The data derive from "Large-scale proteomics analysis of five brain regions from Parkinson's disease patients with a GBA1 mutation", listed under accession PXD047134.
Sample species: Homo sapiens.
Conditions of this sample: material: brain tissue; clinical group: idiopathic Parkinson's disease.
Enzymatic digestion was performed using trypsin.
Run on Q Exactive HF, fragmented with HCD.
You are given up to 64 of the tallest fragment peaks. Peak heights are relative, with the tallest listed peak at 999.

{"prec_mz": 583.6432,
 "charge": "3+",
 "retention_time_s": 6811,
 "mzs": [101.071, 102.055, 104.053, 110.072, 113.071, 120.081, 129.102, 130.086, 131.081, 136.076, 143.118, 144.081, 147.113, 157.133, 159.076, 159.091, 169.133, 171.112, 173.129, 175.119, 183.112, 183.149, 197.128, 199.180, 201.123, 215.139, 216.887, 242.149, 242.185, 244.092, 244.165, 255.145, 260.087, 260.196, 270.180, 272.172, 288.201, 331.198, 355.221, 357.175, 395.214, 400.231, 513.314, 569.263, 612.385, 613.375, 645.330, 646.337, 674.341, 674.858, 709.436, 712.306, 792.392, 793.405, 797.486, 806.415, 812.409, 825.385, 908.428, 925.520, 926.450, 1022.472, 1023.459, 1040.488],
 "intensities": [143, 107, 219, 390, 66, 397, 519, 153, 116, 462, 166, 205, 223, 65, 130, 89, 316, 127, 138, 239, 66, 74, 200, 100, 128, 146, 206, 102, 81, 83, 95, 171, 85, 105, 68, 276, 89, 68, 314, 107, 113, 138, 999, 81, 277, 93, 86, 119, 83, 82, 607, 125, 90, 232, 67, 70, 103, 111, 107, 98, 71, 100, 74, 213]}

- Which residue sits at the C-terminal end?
  R, that is, arginine.

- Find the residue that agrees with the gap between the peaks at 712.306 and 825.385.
  The gap amounts to 113.079; the matching residue is leucine or isoleucine (L/I) at residue mass 113.084.

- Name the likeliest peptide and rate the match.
  GTMGN(deam)HLLTNPVLQPR (95%)

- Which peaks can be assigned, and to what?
  101.071 (immonium Q); 104.053 (immonium M); 110.072 (immonium H); 131.081 (a2); 159.076 (b2); 169.133 (int(PV-CO)); 175.119 (y1); 197.128 (int(PV)); 215.139 (int(LT)); 242.149 (int(LQ)); 255.145 (y2-NH3); 272.172 (y2); 355.221 (y6++); 400.231 (y3); 513.314 (y4); 569.263 (b11++); 612.385 (y5); 709.436 (y6); 712.306 (b7); 825.385 (b8); 908.428 (b9-H2O); 926.450 (b9); 1022.472 (b10-H2O); 1023.459 (b10-NH3); 1040.488 (b10)

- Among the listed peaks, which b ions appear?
  b2, b7, b8, b9, b10 and b11.

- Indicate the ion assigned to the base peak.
  m/z 513.314 is due to y4, that is, the last 4 residues (LQPR), charge 1+.

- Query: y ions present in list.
  y1, y2, y3, y4, y5 and y6.

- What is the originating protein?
  Adhesion G protein-coupled receptor L1 (ADGRL1, O94910), residues 1179 to 1194.